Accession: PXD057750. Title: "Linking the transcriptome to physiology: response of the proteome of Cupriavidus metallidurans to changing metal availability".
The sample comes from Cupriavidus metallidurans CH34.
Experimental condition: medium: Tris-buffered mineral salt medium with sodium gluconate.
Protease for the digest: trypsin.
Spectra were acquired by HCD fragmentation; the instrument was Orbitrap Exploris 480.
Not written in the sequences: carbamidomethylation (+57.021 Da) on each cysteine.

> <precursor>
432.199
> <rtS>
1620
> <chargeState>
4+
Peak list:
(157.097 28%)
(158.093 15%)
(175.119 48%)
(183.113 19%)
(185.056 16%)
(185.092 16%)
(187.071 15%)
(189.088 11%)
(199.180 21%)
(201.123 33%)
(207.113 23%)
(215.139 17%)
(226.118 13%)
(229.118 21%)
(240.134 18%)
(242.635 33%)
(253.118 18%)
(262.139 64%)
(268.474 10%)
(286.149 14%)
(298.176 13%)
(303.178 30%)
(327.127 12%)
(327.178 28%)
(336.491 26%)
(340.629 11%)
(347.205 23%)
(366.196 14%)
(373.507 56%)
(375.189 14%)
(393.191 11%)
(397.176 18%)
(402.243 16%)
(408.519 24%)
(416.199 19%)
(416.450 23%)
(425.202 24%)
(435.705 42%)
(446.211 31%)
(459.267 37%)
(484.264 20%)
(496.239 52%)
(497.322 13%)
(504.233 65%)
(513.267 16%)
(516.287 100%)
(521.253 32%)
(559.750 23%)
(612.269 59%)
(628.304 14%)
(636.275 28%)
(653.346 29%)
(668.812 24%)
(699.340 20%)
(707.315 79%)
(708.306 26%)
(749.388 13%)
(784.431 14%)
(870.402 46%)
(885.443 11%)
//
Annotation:
int(GV) 157.10
y1-17 158.09
y1 175.12
int(LS-18) 183.11
int(LS) 201.12
y2-17 286.15
y2 303.18
y6^2 327.18
y9^3 336.49
y3 402.24
y11^3 408.52
precursor-64^4 416.20
precursor-64^4 isotope 416.45
y8^2 435.71
y12^3 446.21
y4 459.27
y9^2 504.23
y5 516.29
y10-18^2 559.75
y11^2 612.27
y6 653.35
y12^2 668.81
y8 870.40
Call: M[Oxidation]ELLSEHGCHGGVQR (99%)
PTMs: oxidation on M1; Formula: C69H112N24O24S2; Theoretical neutral mass: 1724.7723 Da; Matched intensity: 48%; Bonds covered: 10 of 14; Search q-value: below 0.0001; Source protein: S-formylglutathione hydrolase (frmC, Q1LDX9); Residues: 1-15; Protein's organism: Cupriavidus metallidurans; Residues the ladder does not order: M1-L3, S5-E6, G8-C9